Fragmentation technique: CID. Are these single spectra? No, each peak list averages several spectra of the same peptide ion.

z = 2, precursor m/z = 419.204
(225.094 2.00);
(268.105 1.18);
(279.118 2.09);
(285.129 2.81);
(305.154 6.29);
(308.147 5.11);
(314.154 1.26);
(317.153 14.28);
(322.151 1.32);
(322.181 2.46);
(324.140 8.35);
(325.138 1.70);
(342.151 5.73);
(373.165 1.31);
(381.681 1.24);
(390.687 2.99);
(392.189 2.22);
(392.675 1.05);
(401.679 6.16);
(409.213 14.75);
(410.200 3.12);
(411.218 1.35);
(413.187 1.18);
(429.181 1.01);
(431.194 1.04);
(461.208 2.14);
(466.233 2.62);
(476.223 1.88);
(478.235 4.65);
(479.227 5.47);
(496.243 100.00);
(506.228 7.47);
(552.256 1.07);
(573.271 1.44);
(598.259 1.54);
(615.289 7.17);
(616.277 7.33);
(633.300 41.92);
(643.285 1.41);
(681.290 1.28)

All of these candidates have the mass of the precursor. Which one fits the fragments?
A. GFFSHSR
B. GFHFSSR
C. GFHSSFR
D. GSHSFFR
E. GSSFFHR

Option C: GFHSSFR.

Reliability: 0.99
Matched peaks: int HS (225.09); int FH (285.13); y2-NH3 (305.15); y5-H2O++ (308.15); a3 (314.15); y5++ (317.15); y2 (322.18); b3-H2O (324.14); b3-H2O iso1 (325.14); b3 (342.15); y6-H2O++ (381.68); y6++ (390.69); y3-NH3 (392.19); y3 (409.21); b4 (429.18); y4-H2O (478.24); y4 (496.24); y5-H2O (615.29); y5-NH3 (616.28); y5 (633.30)